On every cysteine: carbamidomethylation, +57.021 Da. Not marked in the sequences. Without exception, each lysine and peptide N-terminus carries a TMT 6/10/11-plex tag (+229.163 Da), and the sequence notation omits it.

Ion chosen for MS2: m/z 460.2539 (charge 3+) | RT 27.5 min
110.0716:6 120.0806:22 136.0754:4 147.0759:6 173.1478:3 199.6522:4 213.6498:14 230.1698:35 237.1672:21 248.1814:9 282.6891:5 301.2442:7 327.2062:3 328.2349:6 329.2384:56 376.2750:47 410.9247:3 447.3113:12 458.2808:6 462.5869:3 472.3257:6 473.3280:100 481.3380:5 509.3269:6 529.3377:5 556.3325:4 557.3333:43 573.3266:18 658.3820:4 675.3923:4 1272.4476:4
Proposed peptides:
  VPM[Oxidation]MSDPK (prob. 55%)
  VPMM[Oxidation]SDPK (prob. 40%)
Positional isomers that this scan does not fully resolve.
Neutral mass: 1377.740 Da
Labelled peaks, assuming the first:
y1 +K 376.2750
y2 +P 473.3280
y2 2+ 237.1672
y4 +SD 675.3923
b1 +V 329.2384
b3 +PM[Oxidation] 573.3266
b3-CH4SO 509.3269
a1 301.2442
tag ion 230.1698

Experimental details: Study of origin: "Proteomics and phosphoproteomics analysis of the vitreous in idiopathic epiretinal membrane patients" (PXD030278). The material is from Homo sapiens. Vitreous lysed with protease and phosphatase inhibitors, acetone-precipitated, trypsin-digested, TMT-labelled, high-pH RP fractionated into 9 fractions, IMAC phosphopeptide enrichment; nanoLC-MS/MS on Orbitrap Exploris 480 with FAIMS, DDA HCD. Digestion was done with trypsin. Fragment spectra were generated by HCD and measured on Orbitrap Exploris 480.